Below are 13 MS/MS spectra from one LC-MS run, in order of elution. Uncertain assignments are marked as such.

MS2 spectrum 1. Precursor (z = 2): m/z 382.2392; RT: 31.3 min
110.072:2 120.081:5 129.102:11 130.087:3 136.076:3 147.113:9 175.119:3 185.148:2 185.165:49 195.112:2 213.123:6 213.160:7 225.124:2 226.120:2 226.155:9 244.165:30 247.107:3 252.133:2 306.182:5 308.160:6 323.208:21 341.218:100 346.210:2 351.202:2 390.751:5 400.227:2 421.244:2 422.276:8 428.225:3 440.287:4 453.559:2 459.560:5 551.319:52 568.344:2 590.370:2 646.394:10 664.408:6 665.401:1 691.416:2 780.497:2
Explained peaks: 147.113 (y1+), 244.165 (y2+), 341.218 (y3+), 213.123 (b2+), 129.102 (y1-H2O+), 130.087 (y1-NH3+), 226.155 (y2-H2O+), 323.208 (y3-H2O+), 421.244 (y4-NH3+), 195.112 (b2-H2O+)
Candidates:
#1 (+42.01)-GIIPPPK [0.85]
#2 VLAAVYK [0.05]
Molecular formula: C37H62N8O9
Calculated mass: 762.4640 Da
Mass error: -0.2 ppm

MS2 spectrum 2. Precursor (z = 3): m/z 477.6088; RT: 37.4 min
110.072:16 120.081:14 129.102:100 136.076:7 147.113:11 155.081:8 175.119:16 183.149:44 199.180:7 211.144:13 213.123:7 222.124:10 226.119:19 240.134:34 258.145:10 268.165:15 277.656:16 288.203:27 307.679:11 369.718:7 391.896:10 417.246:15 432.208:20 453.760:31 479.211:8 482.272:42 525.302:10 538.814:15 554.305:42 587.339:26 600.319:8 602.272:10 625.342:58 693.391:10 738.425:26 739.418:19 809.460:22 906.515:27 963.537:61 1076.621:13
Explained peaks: 175.119 (y1+), 288.203 (y2+), 417.246 (y3+), 554.305 (y4+), 277.656 (y4++), 625.342 (y5+), 738.425 (y6+), 369.718 (y6++), 809.460 (y7+), 906.515 (y8+), 453.760 (y8++), 963.537 (y9+), 482.272 (y9++), 1076.621 (y10+), 538.814 (y10++), 587.339 (y11++), 391.896 (y11+++), 258.145 (b2+), 525.302 (b5+), 693.391 (b7+), 240.134 (b2-H2O+), 155.081 (int(GP)), 183.149 (int(PL-CO)), 211.144 (int(PL)), 226.119 (int(GPA)), 268.165 (int(PLG)), 110.072 (imm. H)
Candidates:
#1 KEPLGPALAHELR [0.99]
Molecular formula: C64H107N19O18
Calculated mass: 1429.8041 Da
Mass error: +0.3 ppm

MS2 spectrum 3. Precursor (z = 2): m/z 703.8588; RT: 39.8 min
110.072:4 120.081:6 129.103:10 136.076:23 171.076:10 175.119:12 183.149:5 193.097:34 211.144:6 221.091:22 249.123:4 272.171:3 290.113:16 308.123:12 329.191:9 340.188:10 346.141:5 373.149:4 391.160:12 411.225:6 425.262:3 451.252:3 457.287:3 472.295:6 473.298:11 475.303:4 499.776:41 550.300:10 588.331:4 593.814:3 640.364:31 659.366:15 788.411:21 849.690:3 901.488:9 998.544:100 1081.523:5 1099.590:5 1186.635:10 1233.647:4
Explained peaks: 175.119 (y1+), 272.171 (y2+), 329.191 (y3+), 457.287 (y4+), 588.331 (y5+), 659.366 (y6+), 788.411 (y7+), 901.488 (y8+), 451.252 (y8++), 998.544 (y9+), 499.776 (y9++), 1099.590 (y10+), 550.300 (y10++), 1186.635 (y11+), 593.814 (y11++), 221.091 (b2+), 308.123 (b3+), 290.113 (b3-H2O+), 391.160 (b4-H2O+), 193.097 (a2+), 183.149 (int(PL-CO)), 211.144 (int(PL)), 340.188 (int(PLE)), 411.225 (int(PLEA)), 136.076 (imm. Y)
Candidates:
#1 GYSTPLEAMKGPR [0.99]
Molecular formula: C61H99N17O19S
Calculated mass: 1405.7024 Da
Mass error: +0.5 ppm

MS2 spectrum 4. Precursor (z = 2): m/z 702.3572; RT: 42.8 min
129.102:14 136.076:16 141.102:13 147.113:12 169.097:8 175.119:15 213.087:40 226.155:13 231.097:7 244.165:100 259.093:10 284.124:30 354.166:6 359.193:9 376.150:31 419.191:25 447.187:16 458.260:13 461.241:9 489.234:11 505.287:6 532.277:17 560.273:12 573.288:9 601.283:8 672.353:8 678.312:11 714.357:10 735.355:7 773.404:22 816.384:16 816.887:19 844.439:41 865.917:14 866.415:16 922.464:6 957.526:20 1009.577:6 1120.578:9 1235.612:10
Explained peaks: 147.113 (y1+), 244.165 (y2+), 359.193 (y3+), 458.260 (y4+), 573.288 (y5+), 672.353 (y6+), 773.404 (y7+), 844.439 (y8+), 957.526 (y9+), 1120.578 (y10+), 1235.612 (y11+), 169.097 (b2+), 284.124 (b3+), 447.187 (b4+), 560.273 (b5+), 129.102 (y1-H2O+), 226.155 (y2-H2O+), 141.102 (a2+), 419.191 (a4+), 532.277 (a5+), 213.087 (int(PD)), 376.150 (int(PDY)), 489.234 (int(PDYL)), 136.076 (imm. Y)
Candidates:
#1 APDYLATVDVDPK [0.99]
Molecular formula: C63H98N14O22
Calculated mass: 1402.6980 Da
Mass error: +1.3 ppm

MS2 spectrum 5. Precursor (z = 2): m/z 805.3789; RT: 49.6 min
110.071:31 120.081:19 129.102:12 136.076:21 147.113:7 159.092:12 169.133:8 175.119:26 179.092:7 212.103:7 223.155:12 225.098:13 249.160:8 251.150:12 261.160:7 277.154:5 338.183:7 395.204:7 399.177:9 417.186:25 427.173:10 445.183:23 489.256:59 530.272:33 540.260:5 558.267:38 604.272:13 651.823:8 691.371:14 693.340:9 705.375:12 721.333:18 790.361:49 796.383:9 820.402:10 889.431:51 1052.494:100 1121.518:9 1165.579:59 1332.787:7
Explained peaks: 175.119 (y1+), 489.256 (y3+), 790.361 (y5+), 889.431 (y6+), 1052.494 (y7+), 1165.579 (y8+), 651.823 (y9++), 445.183 (b4+), 558.267 (b5+), 721.333 (b6+), 820.402 (b7+), 427.173 (b4-H2O+), 540.260 (b5-H2O+), 417.186 (a4+), 530.272 (a5+), 693.340 (a6+), 796.383 (parent-H2O++), 223.155 (int(HL-CO)), 225.098 (int(SH)), 249.160 (int(LY-CO)), 251.150 (int(HL)), 277.154 (int(LY)), 338.183 (int(SHL)), 395.204 (int(GSHL)), 110.071 (imm. H), 136.076 (imm. Y), 159.092 (imm. W)
Candidates:
#1 YGSHLYVWDWQR [0.99]
Molecular formula: C77H100N20O19
Calculated mass: 1608.7474 Da
Mass error: -2.6 ppm

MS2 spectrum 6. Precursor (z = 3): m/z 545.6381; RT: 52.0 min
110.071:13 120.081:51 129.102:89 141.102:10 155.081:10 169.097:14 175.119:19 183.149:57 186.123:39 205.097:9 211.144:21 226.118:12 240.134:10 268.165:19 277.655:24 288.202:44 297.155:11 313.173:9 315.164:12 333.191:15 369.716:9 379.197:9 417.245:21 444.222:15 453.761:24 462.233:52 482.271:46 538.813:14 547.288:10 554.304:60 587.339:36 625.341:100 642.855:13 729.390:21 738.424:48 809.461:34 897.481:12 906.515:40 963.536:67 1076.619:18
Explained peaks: 175.119 (y1+), 288.202 (y2+), 417.245 (y3+), 554.304 (y4+), 277.655 (y4++), 625.341 (y5+), 313.173 (y5++), 738.424 (y6+), 369.716 (y6++), 809.461 (y7+), 906.515 (y8+), 453.761 (y8++), 963.536 (y9+), 482.271 (y9++), 1076.619 (y10+), 538.813 (y10++), 587.339 (y11++), 205.097 (b2+), 333.191 (b3+), 462.233 (b4+), 729.390 (b7+), 897.481 (b9+), 642.855 (y12-H2O++), 444.222 (b4-H2O+), 141.102 (int(PA-CO)), 155.081 (int(GP)), 169.097 (int(PA)), 183.149 (int(PL-CO)), 186.123 (int(GK)), 211.144 (int(PL)), 226.118 (int(GPA)), 268.165 (int(PLG)), 297.155 (int(GKE-H2O)), 315.164 (int(GKE)), 110.071 (imm. H), 120.081 (imm. F)
Candidates:
#1 FGKEPLGPALAHELR [0.99]
Molecular formula: C75H119N21O20
Calculated mass: 1633.8940 Da
Mass error: -0.9 ppm

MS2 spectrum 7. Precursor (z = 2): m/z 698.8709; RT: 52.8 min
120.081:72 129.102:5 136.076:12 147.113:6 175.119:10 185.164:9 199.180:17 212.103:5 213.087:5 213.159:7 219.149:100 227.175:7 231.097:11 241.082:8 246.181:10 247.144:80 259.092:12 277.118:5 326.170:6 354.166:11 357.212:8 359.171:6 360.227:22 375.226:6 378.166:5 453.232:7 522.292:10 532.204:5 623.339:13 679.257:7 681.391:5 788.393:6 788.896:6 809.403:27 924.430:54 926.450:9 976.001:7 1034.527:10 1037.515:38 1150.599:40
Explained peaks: 147.113 (y1+), 246.181 (y2+), 375.226 (y3+), 522.292 (y4+), 623.339 (y5+), 809.403 (y7+), 924.430 (y8+), 1037.515 (y9+), 1150.599 (y10+), 247.144 (b2+), 360.227 (b3+), 129.102 (y1-H2O+), 357.212 (y3-H2O+), 219.149 (a2+), 185.164 (int(VL-CO)), 199.180 (int(LL-CO)), 213.087 (int(ET-H2O)), 213.159 (int(VL)), 227.175 (int(LL)), 231.097 (int(ET)), 277.118 (int(FE)), 378.166 (int(ETF)), 120.081 (imm. F)
Candidates:
#1 FVLLDGETFEVK [0.99]
Molecular formula: C66H101N13O20
Calculated mass: 1395.7286 Da
Mass error: -1.0 ppm

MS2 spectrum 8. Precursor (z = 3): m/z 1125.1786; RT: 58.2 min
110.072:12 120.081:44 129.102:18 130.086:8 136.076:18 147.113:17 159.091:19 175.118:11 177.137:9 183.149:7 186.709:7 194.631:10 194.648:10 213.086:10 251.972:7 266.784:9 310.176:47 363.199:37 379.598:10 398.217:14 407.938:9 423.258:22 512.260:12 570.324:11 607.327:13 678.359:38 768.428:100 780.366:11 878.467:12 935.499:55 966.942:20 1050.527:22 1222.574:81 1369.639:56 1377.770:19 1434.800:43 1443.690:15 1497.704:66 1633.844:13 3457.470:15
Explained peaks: 175.118 (y1+), 363.199 (y3+), 607.327 (y5+), 678.359 (y6+), 878.467 (y8+), 935.499 (y9+), 1050.527 (y10+), 1222.574 (y12+), 1369.639 (y13+), 1497.704 (y15+), 120.081 (imm. F), 159.091 (imm. W)
Candidates:
#1 VAGVPGDSGRMC(+57.02)INM(+15.99)EWGAFGDDGSLAMLSTR [0.50]
#2 VAGVPGDSGRM(+15.99)C(+57.02)INMEWGAFGDDGSLAMLSTR [0.40]

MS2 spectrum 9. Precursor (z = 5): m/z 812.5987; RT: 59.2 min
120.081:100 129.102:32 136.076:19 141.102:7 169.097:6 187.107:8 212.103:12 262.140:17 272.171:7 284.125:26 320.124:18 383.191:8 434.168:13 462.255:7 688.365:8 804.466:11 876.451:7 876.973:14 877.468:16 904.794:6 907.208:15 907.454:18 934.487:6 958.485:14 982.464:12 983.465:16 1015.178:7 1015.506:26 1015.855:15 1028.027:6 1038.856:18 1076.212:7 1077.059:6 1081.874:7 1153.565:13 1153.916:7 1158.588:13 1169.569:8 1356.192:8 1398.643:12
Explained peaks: 262.140 (y2+), 462.255 (y4+), 876.973 (y14++), 934.487 (y15++), 1077.059 (y17++), 1158.588 (y18++), 958.485 (y23+++), 1015.178 (y25+++), 1038.856 (y26+++), 1081.874 (y27+++), 320.124 (b3+), 434.168 (b4+), 141.102 (int(PA-CO)), 169.097 (int(PA)), 212.103 (int(NP)), 284.125 (int(PAD)), 383.191 (int(PADV)), 120.081 (imm. F), 136.076 (imm. Y), 877.468 (y14++ iso1)
Candidates:
#1 DGFNPADVEAGLYGSHLYVWDWQRHEIVQTLSLKD [0.90]
Molecular formula: C185H268N48O56
Calculated mass: 4057.9599 Da
Mass error: -0.7 ppm

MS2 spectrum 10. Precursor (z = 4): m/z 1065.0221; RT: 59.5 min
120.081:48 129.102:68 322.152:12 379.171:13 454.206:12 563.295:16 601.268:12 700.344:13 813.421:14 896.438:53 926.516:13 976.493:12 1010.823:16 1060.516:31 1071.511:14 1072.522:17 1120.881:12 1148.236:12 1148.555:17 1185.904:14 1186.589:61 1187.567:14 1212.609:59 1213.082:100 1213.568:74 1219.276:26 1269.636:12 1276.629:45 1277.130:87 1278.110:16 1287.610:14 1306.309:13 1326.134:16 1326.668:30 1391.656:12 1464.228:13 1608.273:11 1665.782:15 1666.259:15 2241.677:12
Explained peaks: 563.295 (y4+), 896.438 (y6+), 1276.629 (y22++), 1464.228 (y25++), 976.493 (y25+++), 1148.236 (y30+++), 1185.904 (y31+++), 1212.609 (b12-NH3+), 1060.516 (parent-H2O++++), 120.081 (imm. F), 1277.130 (y22++ iso1)
Candidates:
#1 (+42.01)-NGKGGFVLLDGETFEVKGTWERPGGAAPLGYDFWYQPR [0.60]

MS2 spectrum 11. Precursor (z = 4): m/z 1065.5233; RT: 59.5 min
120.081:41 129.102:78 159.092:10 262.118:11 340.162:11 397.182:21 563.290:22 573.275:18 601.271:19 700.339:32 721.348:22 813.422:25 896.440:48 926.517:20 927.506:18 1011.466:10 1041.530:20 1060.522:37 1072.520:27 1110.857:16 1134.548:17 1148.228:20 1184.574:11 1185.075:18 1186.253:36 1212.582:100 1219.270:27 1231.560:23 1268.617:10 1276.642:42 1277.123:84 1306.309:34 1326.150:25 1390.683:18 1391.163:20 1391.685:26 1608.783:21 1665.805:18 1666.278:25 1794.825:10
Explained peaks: 563.290 (y4+), 896.440 (y6+), 1011.466 (y7+), 1231.560 (y9+), 721.348 (y11++), 1794.825 (y16+), 1212.582 (y21++), 1276.642 (y22++), 1326.150 (y23++), 1390.683 (y24++), 1148.228 (y30+++), 262.118 (int(GGF)), 573.275 (int(TWER)), 120.081 (imm. F), 159.092 (imm. W)
Candidates:
#1 (+43.01)-NGKGGFVLLDGETFEVKGTWERPGGAAPLGYDFWYQPR isolated at M+1 [0.70]
#2 (+43.01)-N(+0.98)GKGGFVLLDGETFEVKGTWERPGGAAPLGYDFWYQPR [0.20]

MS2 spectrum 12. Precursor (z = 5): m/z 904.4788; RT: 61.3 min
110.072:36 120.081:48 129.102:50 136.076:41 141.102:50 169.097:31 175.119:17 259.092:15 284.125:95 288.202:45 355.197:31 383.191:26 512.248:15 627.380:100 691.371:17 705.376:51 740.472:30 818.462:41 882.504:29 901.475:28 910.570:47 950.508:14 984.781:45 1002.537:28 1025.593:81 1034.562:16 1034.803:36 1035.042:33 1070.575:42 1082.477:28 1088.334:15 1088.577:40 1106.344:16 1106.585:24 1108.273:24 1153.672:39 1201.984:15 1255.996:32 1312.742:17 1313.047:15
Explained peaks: 175.119 (y1+), 288.202 (y2+), 627.380 (y5+), 740.472 (y6+), 910.570 (y8+), 1025.593 (y9+), 1153.672 (y10+), 169.097 (b2+), 284.125 (b3+), 383.191 (b4+), 141.102 (a2+), 355.197 (a4+), 110.072 (imm. H), 136.076 (imm. Y)
Candidates:
#1 PADVEAGLYGSHLYVWDWQRHEIVQTLSLKDGLIPLEIR isolated at M+1 [0.90]
Molecular formula: C208H318N54O59
Calculated mass: 4516.3543 Da

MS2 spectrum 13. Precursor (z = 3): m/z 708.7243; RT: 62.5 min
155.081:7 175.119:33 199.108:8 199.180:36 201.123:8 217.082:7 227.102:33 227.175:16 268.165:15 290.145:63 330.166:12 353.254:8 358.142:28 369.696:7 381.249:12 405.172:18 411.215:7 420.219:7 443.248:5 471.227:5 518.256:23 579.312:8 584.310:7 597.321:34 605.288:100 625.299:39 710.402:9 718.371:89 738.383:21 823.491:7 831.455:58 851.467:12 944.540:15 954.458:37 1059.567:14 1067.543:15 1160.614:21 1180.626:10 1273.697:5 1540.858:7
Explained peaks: 175.119 (y1+), 290.145 (y2+), 405.172 (y3+), 518.256 (y4+), 605.288 (y5+), 718.371 (y6+), 831.455 (y7+), 944.540 (y8+), 1059.567 (y9+), 1160.614 (y10+), 1273.697 (y11+), 1540.858 (y14+), 227.175 (b2+), 584.310 (b5+), 738.383 (b7+), 851.467 (b8+), 1180.626 (b11+), 199.180 (a2+), 155.081 (int(PG)), 199.108 (int(PE-CO)), 201.123 (int(LS)), 217.082 (int(TD)), 227.102 (int(PE)), 268.165 (int(PGL)), 330.166 (int(ITD)), 358.142 (int(PEM)), 381.249 (int(PGLI)), 443.248 (int(LITD)), 471.227 (int(LPEM)), 597.321 (int(PGLITD)), 625.299 (int(PEMPGL))
Candidates:
#1 LLPEMPGLITDILLSLDDR [0.99]
Molecular formula: C95H162N22O30S
Calculated mass: 2123.1548 Da
Mass error: -1.8 ppm

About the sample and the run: The sample is from Homo sapiens. Fragmentation was done with HCD.